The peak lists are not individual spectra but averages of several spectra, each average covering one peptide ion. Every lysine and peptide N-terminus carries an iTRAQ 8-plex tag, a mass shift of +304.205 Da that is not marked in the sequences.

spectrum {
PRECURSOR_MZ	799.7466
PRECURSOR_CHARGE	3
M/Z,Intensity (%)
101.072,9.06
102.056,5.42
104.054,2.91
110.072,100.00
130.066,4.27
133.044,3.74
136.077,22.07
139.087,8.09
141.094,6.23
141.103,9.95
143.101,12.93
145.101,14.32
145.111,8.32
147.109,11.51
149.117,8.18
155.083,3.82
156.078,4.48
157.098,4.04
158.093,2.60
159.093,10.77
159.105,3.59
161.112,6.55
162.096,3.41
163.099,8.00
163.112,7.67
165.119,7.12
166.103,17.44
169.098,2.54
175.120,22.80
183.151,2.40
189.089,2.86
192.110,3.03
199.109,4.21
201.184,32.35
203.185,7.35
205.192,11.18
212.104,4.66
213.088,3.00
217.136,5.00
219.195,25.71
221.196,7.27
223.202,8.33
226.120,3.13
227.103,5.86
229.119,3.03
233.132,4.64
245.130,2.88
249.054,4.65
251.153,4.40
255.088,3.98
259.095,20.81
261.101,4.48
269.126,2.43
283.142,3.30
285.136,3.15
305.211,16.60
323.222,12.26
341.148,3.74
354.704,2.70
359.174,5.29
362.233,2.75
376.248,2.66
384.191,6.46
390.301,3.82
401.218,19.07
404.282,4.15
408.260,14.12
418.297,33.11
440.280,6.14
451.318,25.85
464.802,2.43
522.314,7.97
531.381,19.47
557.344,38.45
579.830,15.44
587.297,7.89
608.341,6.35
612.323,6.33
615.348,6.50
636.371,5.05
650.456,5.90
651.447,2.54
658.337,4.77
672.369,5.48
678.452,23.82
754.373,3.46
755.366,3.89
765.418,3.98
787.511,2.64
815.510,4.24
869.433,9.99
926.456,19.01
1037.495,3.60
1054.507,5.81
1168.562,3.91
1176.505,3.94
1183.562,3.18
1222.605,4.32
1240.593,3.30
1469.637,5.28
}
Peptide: LLFHLDDANQGPNAWPER
Conf.: 99%
Other possibilities: none close
Molecular formula: C101[13C]7H161N30[15N]O31; Explained intensity: 48%; Cleavages seen: 15 of 17; Protein match: Phosphoenolpyruvate-dependent phosphotransferase system (ptsP, P37177); Position in protein: 305-322; Organism: Escherichia coli; Order not shown by the fragments: P12-N13, P16-E17
Peak annotations:
ion	m/z
immonium Q	101.072
immonium E	102.056
immonium H	110.072
GP internal	155.083
y1-NH3	158.093
immonium W	159.093
y1	175.120
y3-H2O++	192.110
PE-CO internal	199.109
PN internal	212.104
PE internal	227.103
LD internal	229.119
HL internal	251.153
GPN internal	269.126
QGP internal	283.142
FH internal	285.136
whole tag	305.211
y3-NH3	384.191
a1	390.301
y3	401.218
b4++	408.260
b1	418.297
b5++	464.802
b6++	522.314
b2	531.381
b7++	579.830
y4	587.297
b8++	615.348
a3	650.456
y5	658.337
b9++	672.369
b3	678.452
y6-H2O	754.373
a4	787.511
b4	815.510
y7	869.433
y8	926.456
y9-NH3	1037.495
y9	1054.507
y10	1168.562
y13	1469.637

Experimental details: Material from Escherichia coli was analysed. Method used for fragmentation: HCD.